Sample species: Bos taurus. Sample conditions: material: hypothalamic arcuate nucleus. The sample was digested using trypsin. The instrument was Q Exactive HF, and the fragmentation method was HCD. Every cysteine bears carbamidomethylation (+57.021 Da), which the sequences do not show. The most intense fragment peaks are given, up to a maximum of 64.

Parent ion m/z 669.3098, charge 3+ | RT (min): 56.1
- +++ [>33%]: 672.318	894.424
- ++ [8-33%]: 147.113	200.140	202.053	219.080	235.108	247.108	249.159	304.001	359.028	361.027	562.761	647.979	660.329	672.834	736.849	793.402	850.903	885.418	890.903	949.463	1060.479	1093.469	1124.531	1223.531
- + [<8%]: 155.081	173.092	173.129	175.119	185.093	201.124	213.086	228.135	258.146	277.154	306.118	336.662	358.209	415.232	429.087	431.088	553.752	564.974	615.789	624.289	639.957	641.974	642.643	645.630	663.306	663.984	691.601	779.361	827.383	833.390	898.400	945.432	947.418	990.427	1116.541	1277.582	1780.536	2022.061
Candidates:
1) AM[+15.9949]SDLELRQ[+0.9840]CLPCGPGGK, probability 98%
Calculated mass: 2004.9067 Da | Precursor mass error: +0.4 ppm | Bond coverage: 11 of 17 | Observed mass: 2004.908 Da | Order not fixed by the main ion series: E6-L7, R8-Q9, C10-L11, P12-C13, P15-G17
Assignments:
894.424: y16++
672.318: y7+
647.979: p-CH4SO+++
219.080: b2+
793.402: y14++
850.903: y15++
147.113: y1+
885.418: y16-H2O++
736.849: y13++
155.081: b2-CH4SO+
415.232: y5+
358.209: y4+
336.662: y7++
645.630: y17+++
615.789: y11++
945.432: y9+
663.306: p-H2O+++
306.118: b3+